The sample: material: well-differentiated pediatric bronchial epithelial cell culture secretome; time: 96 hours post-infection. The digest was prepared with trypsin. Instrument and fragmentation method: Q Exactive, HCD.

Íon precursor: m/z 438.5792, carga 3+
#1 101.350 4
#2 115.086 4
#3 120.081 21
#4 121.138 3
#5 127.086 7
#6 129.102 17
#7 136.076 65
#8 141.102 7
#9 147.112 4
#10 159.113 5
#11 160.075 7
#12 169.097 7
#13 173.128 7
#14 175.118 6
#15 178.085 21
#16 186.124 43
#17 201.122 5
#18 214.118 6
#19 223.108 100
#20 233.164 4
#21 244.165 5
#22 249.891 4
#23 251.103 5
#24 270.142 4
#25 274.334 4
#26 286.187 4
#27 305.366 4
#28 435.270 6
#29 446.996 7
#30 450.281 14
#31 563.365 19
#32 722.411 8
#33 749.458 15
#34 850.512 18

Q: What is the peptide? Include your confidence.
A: SYNVTSVLFRK
Confidence: 99%

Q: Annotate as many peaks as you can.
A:
mz,ion
120.081,imm(F)
129.102,y1-18
136.076,imm(Y)
147.112,y1
173.128,internal-VT-28
186.124,internal-NV-28
201.122,internal-VT
214.118,internal-NV
223.108,a2
251.103,b2
286.187,y2-17
450.281,y3
563.365,y4
749.458,y6
850.512,y7

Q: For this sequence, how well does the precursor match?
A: Theoretical m/z 438.5786; mass error +1.4 ppm.

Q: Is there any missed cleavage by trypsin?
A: n = 1; after R10.